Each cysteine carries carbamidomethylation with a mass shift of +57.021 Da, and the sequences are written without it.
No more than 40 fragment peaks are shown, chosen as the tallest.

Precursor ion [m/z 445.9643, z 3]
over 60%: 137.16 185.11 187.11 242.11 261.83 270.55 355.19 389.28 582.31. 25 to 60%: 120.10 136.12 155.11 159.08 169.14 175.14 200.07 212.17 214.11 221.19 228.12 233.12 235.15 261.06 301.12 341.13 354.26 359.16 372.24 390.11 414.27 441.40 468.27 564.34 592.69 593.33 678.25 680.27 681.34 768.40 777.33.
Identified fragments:
b2++ or y1-H2O 137.16
y2 242.11
y3 355.19
y5 582.31
y7 768.40
b3-H2O 354.26
y1 155.11
y6++ 341.13
b3 372.24
y4 468.27
b4++ or y4++ 235.15
a4 441.40
Leading candidate: K[Label:13C(6)15N(2)]K[Label:13C(6)15N(2)]VPVSVNLLSK[Label:13C(6)15N(2)], confident
Chemical formula: C42[13C]18H110N10[15N]6O16
Monoisotopic mass: 1334.8712 Da
Source protein: Ribosomal L1 domain-containing protein 1 (RSL1D1, O76021)
Position in protein: 177-188
Organism: Homo sapiens
Order not shown by the fragments: K1-V3, P4-V5

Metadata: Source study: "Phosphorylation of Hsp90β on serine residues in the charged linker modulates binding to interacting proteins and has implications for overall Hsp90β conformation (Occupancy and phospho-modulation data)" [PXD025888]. Source organism: Homo sapiens. Analysis was carried out on Orbitrap Fusion. MS2 resolution: low (0.5 m/z tolerance).